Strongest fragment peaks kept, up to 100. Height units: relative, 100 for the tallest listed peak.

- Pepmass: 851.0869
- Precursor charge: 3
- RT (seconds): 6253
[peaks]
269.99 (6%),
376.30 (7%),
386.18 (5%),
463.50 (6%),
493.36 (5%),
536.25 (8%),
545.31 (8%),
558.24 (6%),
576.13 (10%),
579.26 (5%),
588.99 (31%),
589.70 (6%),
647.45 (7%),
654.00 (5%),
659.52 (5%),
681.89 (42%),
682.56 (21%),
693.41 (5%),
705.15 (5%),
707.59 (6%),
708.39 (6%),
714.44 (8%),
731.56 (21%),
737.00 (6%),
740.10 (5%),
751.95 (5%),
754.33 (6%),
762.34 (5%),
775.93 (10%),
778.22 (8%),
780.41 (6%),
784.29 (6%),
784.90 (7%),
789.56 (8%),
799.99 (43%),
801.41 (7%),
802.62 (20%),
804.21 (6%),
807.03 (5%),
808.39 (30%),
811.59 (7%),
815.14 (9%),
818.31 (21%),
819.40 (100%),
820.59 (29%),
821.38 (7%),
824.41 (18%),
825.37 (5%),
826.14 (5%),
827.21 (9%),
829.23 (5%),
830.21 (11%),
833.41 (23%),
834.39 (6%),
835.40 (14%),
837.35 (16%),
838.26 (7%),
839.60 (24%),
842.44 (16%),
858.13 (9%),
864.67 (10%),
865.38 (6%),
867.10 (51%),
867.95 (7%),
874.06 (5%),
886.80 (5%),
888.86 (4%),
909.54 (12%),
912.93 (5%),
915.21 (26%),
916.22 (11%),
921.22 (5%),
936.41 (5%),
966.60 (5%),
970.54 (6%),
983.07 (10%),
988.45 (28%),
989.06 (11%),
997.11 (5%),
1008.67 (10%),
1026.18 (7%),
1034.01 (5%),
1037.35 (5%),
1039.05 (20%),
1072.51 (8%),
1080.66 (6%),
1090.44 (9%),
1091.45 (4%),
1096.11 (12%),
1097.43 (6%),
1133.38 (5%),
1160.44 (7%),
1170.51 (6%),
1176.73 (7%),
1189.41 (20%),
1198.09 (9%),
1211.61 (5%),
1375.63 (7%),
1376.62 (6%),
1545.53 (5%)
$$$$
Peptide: [Acetyl]-SAC[Carbamidomethyl]NTFTEHVWK[TMT6plex]PGEC[Carbamidomethyl]K[TMT6plex]
ID confidence: firm, 99%
Modifications: acetylation on the N-terminus, carbamidomethylation on C3, a TMT 6/10/11-plex tag on K12, carbamidomethylation on C16 and a TMT 6/10/11-plex tag on K17
Formula: C106[13C]8H173N27[15N]2O33S2
Theoretical neutral mass: 2550.2401 Da
Matched intensity: 51%
Cleavages seen: 13 of 16
Source protein: Inactive tyrosine-protein kinase PEAK1 (PEAK1, Q9H792)
Species: Homo sapiens
Neutral mass: 2550.239 Da
Order not shown by the fragments: A2-C3, P13-E15
Interpreted peaks: 376.30 is y1, 536.25 is y2, 558.24 is b5-H2O, 576.13 is b5, 588.99 is y6++, 681.89 is y7++, 731.56 is y8++, 799.99 is y9++, 801.41 is y5-H2O, 808.39 is y16+++, 819.40 is y5, 820.59 is y5 iso1, 824.41 is b7, 825.37 is b7 iso1, 858.13 is b12-H2O++, 864.67 is y10++, 867.10 is b12++, 915.21 is y11++, 988.45 is y12++, 1008.67 is b15++, 1039.05 is y13++, 1090.44 is b9, 1091.45 is b9 iso1, 1096.11 is y14++, 1176.73 is y6, 1189.41 is b10, 1211.61 is y16++, 1375.63 is b11, 1376.62 is b11 iso1

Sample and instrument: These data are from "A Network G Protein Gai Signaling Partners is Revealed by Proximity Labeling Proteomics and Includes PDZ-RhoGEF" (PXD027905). The sample comes from Homo sapiens. Cleaved with trypsin. Instrument: Orbitrap Fusion; fragmentation: CID. Fragments were measured at unit resolution, so match them within 0.5 m/z.